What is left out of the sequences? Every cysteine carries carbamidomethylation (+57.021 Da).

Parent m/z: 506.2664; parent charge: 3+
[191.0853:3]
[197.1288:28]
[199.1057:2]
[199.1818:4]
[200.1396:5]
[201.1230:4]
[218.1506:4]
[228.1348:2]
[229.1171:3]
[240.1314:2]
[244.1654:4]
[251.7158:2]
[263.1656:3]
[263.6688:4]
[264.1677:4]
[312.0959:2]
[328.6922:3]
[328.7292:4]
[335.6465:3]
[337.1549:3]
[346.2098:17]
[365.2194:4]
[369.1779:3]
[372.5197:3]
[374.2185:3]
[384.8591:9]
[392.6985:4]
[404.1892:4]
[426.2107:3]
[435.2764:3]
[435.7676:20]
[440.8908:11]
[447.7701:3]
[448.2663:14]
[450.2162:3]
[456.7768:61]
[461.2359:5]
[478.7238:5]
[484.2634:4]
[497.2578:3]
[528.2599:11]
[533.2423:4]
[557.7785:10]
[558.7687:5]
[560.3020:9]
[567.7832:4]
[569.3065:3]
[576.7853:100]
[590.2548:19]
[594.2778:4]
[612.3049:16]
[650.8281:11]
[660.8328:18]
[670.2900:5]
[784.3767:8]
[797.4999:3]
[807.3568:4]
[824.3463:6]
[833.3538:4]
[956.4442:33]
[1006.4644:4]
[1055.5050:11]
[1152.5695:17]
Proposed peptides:
- PVPAPVGDSHVDGAAK: 0.99
Error: +6.1 ppm; Matched intensity: 54%; From protein: Serine/threonine-protein kinase PAK 2 (PAK2, Q13177); Location: 201-216; Species: Homo sapiens; Neutral mass: 1515.777 Da; Order taken from the database: P1-V2, S9-H10, G13-A14, A15-K16
Peak annotations:
576.7853	y12^2
956.4442	y10
197.1288	b2
660.8328	y14^2
1152.5695	y12
346.2098	y4
612.3049	y13^2
1055.5050	y11
528.2599	y11^2
440.8908	y14^3
560.3020	y6
461.2359	y5
478.7238	y10^2
200.1396	y2-18
392.6985	y8^2
567.7832	y12-18^2
201.1230	y2-17
365.2194	b4
218.1506	y2
450.2162	y9^2
369.1779	internal PVGD

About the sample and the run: The origin of the sample is Homo sapiens. Sample conditions: run type: fraction series; material: cell lysate tryptic digest; method: 2D SCX-RP UHPLC-MS/MS, long gradients; fraction: SCX 50 mM salt step. Fragmentation | HCD.